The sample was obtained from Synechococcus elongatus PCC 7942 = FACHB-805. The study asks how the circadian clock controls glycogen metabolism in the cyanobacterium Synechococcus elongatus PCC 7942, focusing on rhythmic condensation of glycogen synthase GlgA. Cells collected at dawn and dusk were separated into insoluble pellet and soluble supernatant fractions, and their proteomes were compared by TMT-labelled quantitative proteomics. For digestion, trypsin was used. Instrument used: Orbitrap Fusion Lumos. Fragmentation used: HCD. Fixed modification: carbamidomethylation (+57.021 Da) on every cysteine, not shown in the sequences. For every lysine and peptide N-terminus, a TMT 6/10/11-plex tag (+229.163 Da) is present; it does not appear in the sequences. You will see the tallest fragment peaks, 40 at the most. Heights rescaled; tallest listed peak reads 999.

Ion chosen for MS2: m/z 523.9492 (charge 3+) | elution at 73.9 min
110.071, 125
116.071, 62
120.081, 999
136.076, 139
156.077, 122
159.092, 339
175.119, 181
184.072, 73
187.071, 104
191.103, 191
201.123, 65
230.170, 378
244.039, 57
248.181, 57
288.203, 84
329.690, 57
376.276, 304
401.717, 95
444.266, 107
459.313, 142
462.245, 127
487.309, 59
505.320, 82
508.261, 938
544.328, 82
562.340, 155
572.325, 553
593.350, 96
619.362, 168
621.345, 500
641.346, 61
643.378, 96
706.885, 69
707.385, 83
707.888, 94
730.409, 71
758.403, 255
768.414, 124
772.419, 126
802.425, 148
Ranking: unassigned
Neutral mass: 1568.826 Da